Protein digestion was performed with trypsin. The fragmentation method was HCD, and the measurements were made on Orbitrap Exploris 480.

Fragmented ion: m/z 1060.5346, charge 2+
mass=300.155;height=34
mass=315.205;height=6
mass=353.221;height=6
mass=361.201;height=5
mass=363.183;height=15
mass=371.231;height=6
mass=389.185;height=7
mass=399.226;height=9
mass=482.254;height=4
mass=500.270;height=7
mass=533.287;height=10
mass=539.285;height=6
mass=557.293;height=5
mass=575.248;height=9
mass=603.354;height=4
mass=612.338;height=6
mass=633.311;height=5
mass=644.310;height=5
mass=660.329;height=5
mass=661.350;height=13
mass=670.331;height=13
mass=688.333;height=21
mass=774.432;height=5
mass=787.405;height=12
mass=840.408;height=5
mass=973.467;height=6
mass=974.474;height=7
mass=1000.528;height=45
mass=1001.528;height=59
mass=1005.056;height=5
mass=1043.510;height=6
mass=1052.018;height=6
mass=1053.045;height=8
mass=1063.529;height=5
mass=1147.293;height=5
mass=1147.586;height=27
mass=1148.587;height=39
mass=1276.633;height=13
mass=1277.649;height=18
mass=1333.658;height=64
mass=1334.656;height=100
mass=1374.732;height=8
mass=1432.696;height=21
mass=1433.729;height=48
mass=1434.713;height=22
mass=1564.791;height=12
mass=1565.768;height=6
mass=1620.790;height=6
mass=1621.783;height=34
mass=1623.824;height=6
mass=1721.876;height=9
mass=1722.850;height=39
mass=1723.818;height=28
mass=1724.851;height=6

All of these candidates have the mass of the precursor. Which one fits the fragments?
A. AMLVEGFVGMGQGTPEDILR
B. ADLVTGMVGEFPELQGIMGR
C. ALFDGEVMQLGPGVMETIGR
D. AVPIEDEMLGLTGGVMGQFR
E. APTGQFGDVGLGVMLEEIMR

B fits best. Matches (b and y ions) = 0 for A, 16 for B, 0 for C, 1 for D and 1 for E.

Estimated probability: 99%
Peak annotations:
300.155  b3
363.183  y3
371.231  a4
389.185  internal VTGM
399.226  b4
482.254  b5-H2O
500.270  b5
533.287  y5
539.285  b6-H2O
557.293  b6
644.310  y6-NH3
661.350  y6
670.331  b7-H2O
688.333  b7
774.432  y7
787.405  b8
973.467  b10
974.474  b10 M+1
1000.528  y9
1052.018  precursor-NH3^2
1147.586  y10
1276.633  y11
1333.658  y12
1334.656  y12 M+1
1620.790  y15